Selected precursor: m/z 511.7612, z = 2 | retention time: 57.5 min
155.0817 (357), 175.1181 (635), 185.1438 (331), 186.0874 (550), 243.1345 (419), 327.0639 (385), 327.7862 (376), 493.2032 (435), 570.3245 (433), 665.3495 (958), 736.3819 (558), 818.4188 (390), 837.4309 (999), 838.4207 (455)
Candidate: ANTALEEFK, probability 0.90
Modified residues: none
Molecular formula: C45H71N11O16
Precursor mass error: -0.2 ppm
Matched intensity: 48%
Bond coverage: 3 of 8
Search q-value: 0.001
Annotation: b2 (186.0874) | LE internal (243.1345) | y5 (665.3495) | y6 (736.3819) | y7 (837.4309)

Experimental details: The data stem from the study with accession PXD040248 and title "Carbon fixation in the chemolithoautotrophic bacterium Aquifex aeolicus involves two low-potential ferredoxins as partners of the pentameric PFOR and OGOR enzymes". The material is from Aquifex aeolicus. Sample conditions: strain: VF5; material: cells; medium: SME mineral medium with H2/CO2 and thiosulfate; time: late exponential phase; extract: soluble fraction. Enzyme used for proteolysis: trypsin. Spectra from Q Exactive, fragmentation method HCD.